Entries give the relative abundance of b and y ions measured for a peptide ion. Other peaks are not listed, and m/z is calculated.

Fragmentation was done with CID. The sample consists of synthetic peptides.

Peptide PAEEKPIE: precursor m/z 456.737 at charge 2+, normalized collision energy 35
148.060 10 y1+
169.097 38 b2+
261.145 4 y2+
298.140 19 b3+
326.669 5 b6++
358.197 28 y3+
372.692 9 y6++
383.211 91 b7++
408.211 2 y7++
427.182 23 b4+
486.292 13 y4+
555.277 20 b5+
615.335 28 y5+
652.330 4 b6+
744.377 100 y6+
765.414 32 b7+
815.415 52 y7+

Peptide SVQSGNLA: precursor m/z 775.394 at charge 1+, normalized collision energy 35
315.166 1 b3+
402.198 2 b4+
459.220 3 b5+
461.235 13 y5+
573.263 14 b6+
589.294 27 y6+
686.347 100 b7+

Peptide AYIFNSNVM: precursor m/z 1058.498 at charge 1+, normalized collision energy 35
348.192 2 b3+
363.170 1 y3+
564.245 7 y5+
609.303 7 b5+
696.335 4 b6+
711.313 8 y6+
810.378 10 b7+
824.397 7 y7+
909.446 100 b8+
987.460 2 y8+

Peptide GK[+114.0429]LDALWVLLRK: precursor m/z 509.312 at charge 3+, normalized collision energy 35
265.195 4 y4++
300.167 12 b2+
303.214 3 y2+
314.729 4 y5++
356.703 3 b6++
407.769 6 y6++
413.251 9 b3+
416.298 9 y3+
449.743 3 b7++
464.311 3 y7++
499.277 3 b8++
499.829 6 y8++
528.278 3 b4+
529.382 19 y4+
557.343 21 y9++
599.315 4 b5+
613.885 100 y10++
628.450 19 y5+
690.411 3 b11++
712.399 9 b6+
734.954 3 y11++
814.530 4 y6+
898.478 5 b7+

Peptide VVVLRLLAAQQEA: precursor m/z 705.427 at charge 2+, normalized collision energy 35
219.098 1 y2+
298.213 1 b3+
347.156 15 y3+
475.215 22 y4+
532.353 1 b10++
546.252 42 y5+
567.398 7 b5+
596.382 10 b11++
606.359 5 y11++
617.289 62 y6+
660.904 27 b12++
680.482 7 b6+
730.373 6 y7+
793.566 100 b7+
843.457 6 y8+
864.603 90 b8+
935.640 75 b9+
999.558 3 y9+
1063.699 41 b10+
1112.642 4 y10+
1191.757 10 b11+
1211.711 2 y11+

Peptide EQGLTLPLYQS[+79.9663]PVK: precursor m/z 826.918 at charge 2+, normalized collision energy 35
315.130 1 b3+
343.234 1 y3+
428.214 2 b4+
506.249 2 y8++
510.232 2 y4+
529.262 3 b5+
638.291 5 y5+
642.346 8 b6+
669.857 2 y11++
698.368 5 y12++
762.397 5 y13++
801.354 9 y6+
852.483 1 b8+
914.438 5 y7+
1011.491 100 y8+
1124.575 15 y9+
1143.604 3 b10+
1225.623 21 y10+
1395.728 4 y12+

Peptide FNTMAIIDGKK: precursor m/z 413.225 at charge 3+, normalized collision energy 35
147.113 2 y1+
166.618 4 y3++
224.132 3 y4++
262.119 29 b2+
280.674 15 y5++
332.229 10 y3+
337.216 5 y6++
363.166 3 b3+
372.734 12 y7++
438.255 18 y8++
447.256 35 y4+
488.778 100 y9++
494.207 4 b4+
546.281 75 b10++
560.340 30 y5+
565.244 8 b5+
673.424 4 y6+
678.328 9 b6+
744.461 7 y7+

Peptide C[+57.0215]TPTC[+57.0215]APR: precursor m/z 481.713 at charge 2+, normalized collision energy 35
262.086 22 b2+
272.172 6 y2+
343.209 5 y3+
351.174 61 y6++
359.138 2 b3+
401.697 2 y7++
460.186 10 b4+
503.239 5 y4+
604.287 4 y5+
620.217 1 b5+
701.340 100 y6+
788.307 2 b7+

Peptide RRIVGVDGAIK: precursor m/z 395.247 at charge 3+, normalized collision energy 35
130.602 12 y2++
147.113 14 y1+
157.108 1 b2++
260.197 4 y2+
291.695 3 b5++
341.230 4 b6++
379.724 2 y8++
388.255 16 y4+
398.743 20 b7++
427.254 14 b8++
436.266 2 y9++
462.772 98 b9++
503.282 3 y5+
519.314 100 b10++
659.372 2 y7+
924.537 3 b9+

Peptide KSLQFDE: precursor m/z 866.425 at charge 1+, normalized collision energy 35
263.087 3 y2+
329.218 8 b3+
410.156 8 y3+
457.277 7 b4+
538.214 10 y4+
604.345 24 b5+
651.298 8 y5+
719.372 100 b6+
738.330 8 y6+

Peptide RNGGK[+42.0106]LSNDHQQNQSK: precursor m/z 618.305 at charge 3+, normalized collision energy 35
234.145 15 y2+
328.173 8 b3+
334.696 3 b6++
435.233 92 b8++
476.246 29 y4+
492.746 31 b9++
549.750 4 y9++
555.300 39 b5+
561.276 41 b10++
593.266 30 y10++
604.305 45 y5+
625.305 15 b11++
668.384 23 b6+
689.335 43 b12++
732.363 32 y6+
734.861 13 y12++
746.356 31 b13++
755.416 37 b7+
791.882 11 y14++
810.385 89 b14++
848.904 6 y15++
853.901 16 b15++
869.459 36 b8+
984.486 100 b9+
1098.492 4 y9+
1121.545 4 b10+
1185.524 10 y10+
1249.603 3 b11+
1298.608 3 y11+

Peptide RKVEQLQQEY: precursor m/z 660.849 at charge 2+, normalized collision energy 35
285.203 4 b2+
311.124 3 y2+
321.190 1 b5++
377.732 2 b6++
384.272 12 b3+
439.182 10 y3+
441.761 8 b7++
505.791 33 b8++
513.314 27 b4+
567.241 5 y4+
570.312 100 b9++
641.373 27 b5+
680.325 3 y5+
754.457 48 b6+
808.384 5 y6+
882.516 76 b7+
937.426 3 y7+
1010.574 25 b8+
1139.617 2 b9+

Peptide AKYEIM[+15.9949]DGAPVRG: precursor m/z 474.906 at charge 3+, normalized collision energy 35
200.139 4 b2+
214.634 30 y4++
232.140 2 y2+
250.153 2 y5++
331.209 5 y3+
336.177 1 y7++
363.203 2 b3+
376.686 15 b6++
409.695 10 y8++
428.262 100 y4+
434.199 6 b7++
462.710 23 b8++
466.237 17 y9++
492.245 3 b4+
498.229 68 b9++
499.299 12 y5+
556.320 5 y6+
605.329 8 b5+
612.290 14 y11++
671.347 8 y7+
674.340 5 b12++
752.365 2 b6+
867.392 9 b7+
924.413 2 b8+
995.450 7 b9+

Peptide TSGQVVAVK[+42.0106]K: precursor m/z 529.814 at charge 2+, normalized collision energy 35
189.087 12 b2+
246.108 2 b3+
317.218 35 y2+
374.167 19 b4+
407.263 3 y7++
416.287 28 y3+
435.774 15 y8++
456.761 2 b9++
473.235 35 b5+
479.290 4 y9++
487.324 69 y4+
572.304 31 b6+
586.392 100 y5+
643.341 10 b7+
685.461 57 y6+
742.409 17 b8+
813.519 8 y7+
870.541 44 y8+
912.515 24 b9+
957.573 1 y9+